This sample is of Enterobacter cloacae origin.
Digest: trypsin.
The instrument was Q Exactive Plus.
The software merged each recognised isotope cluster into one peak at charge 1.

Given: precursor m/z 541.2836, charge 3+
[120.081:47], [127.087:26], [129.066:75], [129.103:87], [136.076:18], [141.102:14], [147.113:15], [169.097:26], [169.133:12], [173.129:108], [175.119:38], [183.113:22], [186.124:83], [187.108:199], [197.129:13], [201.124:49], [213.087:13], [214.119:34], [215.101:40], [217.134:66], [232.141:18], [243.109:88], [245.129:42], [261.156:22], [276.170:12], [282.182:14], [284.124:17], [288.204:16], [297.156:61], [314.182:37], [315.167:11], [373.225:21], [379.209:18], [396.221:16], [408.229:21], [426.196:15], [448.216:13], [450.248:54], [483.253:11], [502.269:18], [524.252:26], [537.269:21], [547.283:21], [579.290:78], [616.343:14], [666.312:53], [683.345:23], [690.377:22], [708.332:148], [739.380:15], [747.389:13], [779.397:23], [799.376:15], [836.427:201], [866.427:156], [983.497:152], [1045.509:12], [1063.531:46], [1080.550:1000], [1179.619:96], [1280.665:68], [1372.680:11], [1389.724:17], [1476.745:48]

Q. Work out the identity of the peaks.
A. 175.119 -> y1 +R | 232.141 -> y2 +G | 379.209 -> y3 +F | 450.248 -> y4 +A | 579.290 -> y5 +E | 708.332 -> y6 +E | 836.427 -> y7 +K | 983.497 -> y8 +F | 1080.550 -> y9 +P | 1179.619 -> y10 +V | 1280.665 -> y11 +T | 690.377 -> y12^2 +V | 747.389 -> y13^2 +N | 129.066 -> b2 +GA | 243.109 -> b3 +N | 1063.531 -> y9-17 | 1476.745 -> y13-17 | 426.196 -> b5-17 | 1372.680 -> b13-18 | 169.133 -> int(VP-28) | 173.129 -> int(VT-28) | 183.113 -> int(VT-18) | 186.124 -> int(NV-28) | 197.129 -> int(VP) | 201.124 -> int(VT) | 214.119 -> int(NV) | 217.134 -> int(PF-28) | 245.129 -> int(PF) | 276.170 -> int(FK) | 297.156 -> int(NVT-18) | 315.167 -> int(NVT) | 373.225 -> int(PFK) | 502.269 -> int(PFKE) | 120.081 -> imm. F

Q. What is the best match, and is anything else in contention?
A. GANVTVPFKEEAFGR
Confidence in the match: 0.99